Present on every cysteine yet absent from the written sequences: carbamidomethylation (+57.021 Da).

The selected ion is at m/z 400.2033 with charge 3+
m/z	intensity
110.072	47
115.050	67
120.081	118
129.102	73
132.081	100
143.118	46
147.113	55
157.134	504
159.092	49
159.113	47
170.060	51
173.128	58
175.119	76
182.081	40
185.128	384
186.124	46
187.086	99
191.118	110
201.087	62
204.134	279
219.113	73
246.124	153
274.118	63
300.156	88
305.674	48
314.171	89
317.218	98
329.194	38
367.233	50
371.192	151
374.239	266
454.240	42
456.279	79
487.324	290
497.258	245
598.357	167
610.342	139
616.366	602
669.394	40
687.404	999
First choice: SWESVIGHQR, probable, 90%
Modifications: none | Elemental formula: C52H79N17O16 | Calculated mass: 1197.5891 Da | Intensity explained: 17% | Bonds covered: 5 of 9 | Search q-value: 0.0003 | From protein: Putative peptidoglycan hydrolase Rv2525c (Rv2525c, I6XEI5) | Position in protein: 162-171 | Order taken from the database: E3-V5, G7-Q9
Peaks accounted for:
* 110.072 = H immonium
* 159.092 = W immonium
* 175.119 = y1+
* 246.124 = a2+
* 274.118 = b2+
* 305.674 = y5++
* 371.192 = y9+++
* 454.240 = y8-H2O++
* 497.258 = y4+
* 610.342 = y5+
Probably co-isolated: IAELGIGK, 2+, precursor 400.75. Ions: y1+ 147.113, b2+ 185.128, y2+ 204.134, b3+ 314.171, y3+ 317.218, y4+ 374.239, y5+ 487.324, y6+ 616.366, y7+ 687.404

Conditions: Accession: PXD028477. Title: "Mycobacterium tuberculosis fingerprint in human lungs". The study's record names Homo sapiens and Mycobacterium tuberculosis H37Rv. Sample conditions: material: exhaled breath condensate; extract: total protein, trypsin digest. Digested with trypsin. MS used: Q Exactive HF-X.